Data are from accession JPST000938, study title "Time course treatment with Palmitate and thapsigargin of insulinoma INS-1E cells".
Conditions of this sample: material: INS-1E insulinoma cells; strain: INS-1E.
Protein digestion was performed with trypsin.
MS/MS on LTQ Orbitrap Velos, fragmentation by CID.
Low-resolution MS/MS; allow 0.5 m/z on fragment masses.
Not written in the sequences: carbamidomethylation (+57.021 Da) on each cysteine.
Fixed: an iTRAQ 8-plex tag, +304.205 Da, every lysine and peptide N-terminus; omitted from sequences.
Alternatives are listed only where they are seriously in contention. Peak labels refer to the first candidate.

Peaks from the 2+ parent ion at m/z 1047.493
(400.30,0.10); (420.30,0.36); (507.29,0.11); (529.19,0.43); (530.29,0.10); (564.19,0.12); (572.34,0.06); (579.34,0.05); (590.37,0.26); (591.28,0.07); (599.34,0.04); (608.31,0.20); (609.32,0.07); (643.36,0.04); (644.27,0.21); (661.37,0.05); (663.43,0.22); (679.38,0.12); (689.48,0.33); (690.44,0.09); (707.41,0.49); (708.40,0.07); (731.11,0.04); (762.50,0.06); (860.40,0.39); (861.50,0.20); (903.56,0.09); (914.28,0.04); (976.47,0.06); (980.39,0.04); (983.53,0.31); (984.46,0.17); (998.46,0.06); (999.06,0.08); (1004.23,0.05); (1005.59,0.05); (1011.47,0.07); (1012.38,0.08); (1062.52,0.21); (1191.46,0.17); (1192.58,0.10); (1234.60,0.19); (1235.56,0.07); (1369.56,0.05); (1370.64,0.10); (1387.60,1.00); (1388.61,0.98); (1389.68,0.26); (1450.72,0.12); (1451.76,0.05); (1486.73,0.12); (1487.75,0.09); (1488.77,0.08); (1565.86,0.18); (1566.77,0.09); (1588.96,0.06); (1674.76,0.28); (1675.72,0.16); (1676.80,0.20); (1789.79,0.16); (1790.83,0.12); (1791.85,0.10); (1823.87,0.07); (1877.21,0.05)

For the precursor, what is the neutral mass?
Multiplying (m/z − 1.00728) by 2 gives a neutral mass of 2092.971 Da.

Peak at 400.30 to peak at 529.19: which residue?
The residue mass of glutamate (E) is 129.04, which matches the gap of 128.89.

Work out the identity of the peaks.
{"400.30": "y4", "529.19": "y5 +E", "644.27": "y6 +D", "860.40": "y8 +TD", "1062.52": "y10 +SD", "1191.46": "y11 +E", "1387.60": "y13 +PV", "1486.73": "y14 +V", "1674.76": "y16 +ST", "420.30": "b1 +D", "507.29": "b2 +S", "608.31": "b3 +T", "707.41": "b4 +V", "903.56": "b6 +PV", "1234.60": "b9 +ESD", "1450.72": "b11 +TD", "1565.86": "b12 +D", "1369.56": "y13-H2O", "1370.64": "y13-NH3", "590.37": "b3-H2O", "689.48": "b4-H2O", "1676.80": "b13-H2O", "679.38": "a4", "530.29": "y5 13C", "609.32": "b3 13C", "690.44": "b4-H2O 13C", "708.40": "b4 13C", "861.50": "y8 13C", "1192.58": "y11 13C", "1235.56": "b9 13C", "1388.61": "y13 13C", "1451.76": "b11 13C", "1487.75": "y14 13C", "1566.77": "b12 13C", "1675.72": "y16 13C"}

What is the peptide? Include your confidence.
#1 DSTVPVESDTDDEGAPR: 0.99